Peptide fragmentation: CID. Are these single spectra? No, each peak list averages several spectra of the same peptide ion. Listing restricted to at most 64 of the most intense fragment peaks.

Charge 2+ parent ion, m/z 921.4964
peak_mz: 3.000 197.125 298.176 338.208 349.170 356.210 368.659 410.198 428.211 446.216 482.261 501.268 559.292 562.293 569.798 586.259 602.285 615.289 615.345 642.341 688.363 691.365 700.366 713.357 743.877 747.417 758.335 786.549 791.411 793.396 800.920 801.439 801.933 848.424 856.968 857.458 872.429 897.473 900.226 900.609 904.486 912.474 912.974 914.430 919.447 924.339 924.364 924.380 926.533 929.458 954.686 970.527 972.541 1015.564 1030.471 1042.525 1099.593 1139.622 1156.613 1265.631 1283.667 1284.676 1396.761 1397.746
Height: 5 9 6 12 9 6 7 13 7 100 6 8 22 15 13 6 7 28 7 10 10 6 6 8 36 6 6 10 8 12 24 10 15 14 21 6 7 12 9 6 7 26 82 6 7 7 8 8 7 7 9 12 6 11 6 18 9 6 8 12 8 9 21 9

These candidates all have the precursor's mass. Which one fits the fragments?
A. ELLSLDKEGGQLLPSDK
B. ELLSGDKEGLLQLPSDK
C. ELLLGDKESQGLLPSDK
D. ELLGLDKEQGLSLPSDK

Selected: B, ELLSGDKEGLLQLPSDK.

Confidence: firm
What each peak is:
ion	m/z
y3	349.170
y4	446.216
y5	559.292
y9	970.527
y10	1099.593
y13^2	700.366
y14^2	743.877
y16^2	856.968
b3	356.210
b6	615.289
b8	872.429
b9	929.458
b10	1042.525
b12	1283.667
b12^2	642.341
b13	1396.761
b14^2	747.417
b16^2	848.424
y4-H2O	428.211
y13-H2O^2	691.365
y15-H2O^2	791.411
b3-H2O	338.208
b5-H2O	482.261
b11-NH3^2	569.798
b12-H2O	1265.631
p-H2O^2	912.474
p-NH3^2	912.974
internal LPS	298.176
y16^2 iso1	857.458
b12 iso1	1284.676
b13 iso1	1397.746